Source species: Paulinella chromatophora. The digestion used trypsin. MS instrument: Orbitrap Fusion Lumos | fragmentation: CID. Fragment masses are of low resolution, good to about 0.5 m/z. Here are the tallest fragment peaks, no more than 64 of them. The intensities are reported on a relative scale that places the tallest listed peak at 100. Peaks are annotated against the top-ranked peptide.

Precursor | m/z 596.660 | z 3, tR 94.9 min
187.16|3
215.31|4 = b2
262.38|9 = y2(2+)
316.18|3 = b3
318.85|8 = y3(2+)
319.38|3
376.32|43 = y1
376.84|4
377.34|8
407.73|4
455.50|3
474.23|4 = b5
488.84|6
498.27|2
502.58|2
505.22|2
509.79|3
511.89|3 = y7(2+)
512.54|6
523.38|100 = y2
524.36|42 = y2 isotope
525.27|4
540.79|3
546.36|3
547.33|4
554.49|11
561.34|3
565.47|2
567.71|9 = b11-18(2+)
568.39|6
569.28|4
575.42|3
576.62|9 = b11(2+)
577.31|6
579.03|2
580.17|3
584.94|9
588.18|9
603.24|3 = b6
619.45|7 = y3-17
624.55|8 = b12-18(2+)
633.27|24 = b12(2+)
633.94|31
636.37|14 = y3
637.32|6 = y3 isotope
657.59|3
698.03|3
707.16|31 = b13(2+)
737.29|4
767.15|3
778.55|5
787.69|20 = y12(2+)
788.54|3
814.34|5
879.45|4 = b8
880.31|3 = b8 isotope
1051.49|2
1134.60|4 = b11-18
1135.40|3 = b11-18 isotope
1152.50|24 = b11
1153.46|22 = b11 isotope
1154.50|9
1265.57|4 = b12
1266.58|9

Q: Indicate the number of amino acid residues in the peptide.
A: 14 residues.

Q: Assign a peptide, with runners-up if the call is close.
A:
- TITGTEYLGSEIFK[TMT6plex] (prob. 0.99)

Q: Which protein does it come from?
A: Carboxysome shell protein (PCC_0910, A6YIN1), residues 301 to 314.

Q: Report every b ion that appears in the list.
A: b2, b3, b5, b6, b8, b11, b12 and b13.

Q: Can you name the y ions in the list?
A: y1, y2, y3, y7 and y12.